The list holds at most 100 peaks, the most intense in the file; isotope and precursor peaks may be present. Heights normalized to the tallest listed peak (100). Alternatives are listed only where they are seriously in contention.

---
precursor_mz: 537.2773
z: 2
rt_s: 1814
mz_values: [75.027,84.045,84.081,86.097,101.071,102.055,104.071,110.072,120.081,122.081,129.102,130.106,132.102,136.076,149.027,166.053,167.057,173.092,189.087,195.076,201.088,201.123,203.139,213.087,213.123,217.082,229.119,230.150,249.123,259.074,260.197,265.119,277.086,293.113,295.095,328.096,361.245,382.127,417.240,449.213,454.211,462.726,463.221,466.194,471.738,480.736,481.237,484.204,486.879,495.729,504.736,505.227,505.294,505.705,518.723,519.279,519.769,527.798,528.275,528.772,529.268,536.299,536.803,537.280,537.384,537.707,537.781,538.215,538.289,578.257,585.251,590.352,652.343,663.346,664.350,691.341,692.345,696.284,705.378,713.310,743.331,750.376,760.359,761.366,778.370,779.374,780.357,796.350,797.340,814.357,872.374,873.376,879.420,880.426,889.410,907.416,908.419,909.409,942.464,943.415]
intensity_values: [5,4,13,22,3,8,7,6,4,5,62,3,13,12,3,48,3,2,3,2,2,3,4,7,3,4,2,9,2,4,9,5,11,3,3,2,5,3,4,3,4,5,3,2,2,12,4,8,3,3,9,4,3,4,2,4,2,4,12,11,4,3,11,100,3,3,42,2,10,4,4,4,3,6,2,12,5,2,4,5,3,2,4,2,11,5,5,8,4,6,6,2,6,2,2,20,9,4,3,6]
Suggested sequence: (pyro)-QEKDTQTKL
Confidence in the match: 99%
PTMs: cyclisation to pyroglutamate on the N-terminus
Intensity explained: 40%
Bond coverage: 7 of 8
Order not shown by the fragments: Q1-E2
Annotation:
84.045: a_1
84.081: K-NH3 immonium
86.097: L/I immonium
101.071: Q immonium
102.055: E immonium
132.102: y_1
213.087: a_2
260.197: y_2
361.245: y_3
417.240: y_7(2+)
462.726: b_8-H2O(2+)
463.221: b_8-NH3(2+)
466.194: b_4-H2O
484.204: b_4
528.275: precursor-H2O(2+)
528.772: precursor-H2O(2+) iso1
537.280: precursor(2+)
537.781: precursor(2+) iso1
585.251: b_5
590.352: y_5
696.284: b_6-NH3
705.378: y_6
713.310: b_6
796.350: b_7-H2O
814.357: b_7
Looks chimeric with: YERELSEM(ox) (2+), giving y_1 166.053, b_2 293.113, y_2 295.095, y_3 382.127, b_3 449.213, b_4 578.257, b_5 691.341, b_6 778.370, y_6 780.357, b_7 907.416

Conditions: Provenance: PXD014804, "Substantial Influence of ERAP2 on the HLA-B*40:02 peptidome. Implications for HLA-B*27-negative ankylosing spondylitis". The specimen is from Homo sapiens. Sample conditions: strain: HMy2.C1R transfected with HLA-B*40:02; material: B lymphoblastoid cells; extract: HLA class I-bound peptides (W6/32 immunoaffinity, acid elution). Undigested sample; no protease applied. Which instrument and fragmentation? Q Exactive and HCD.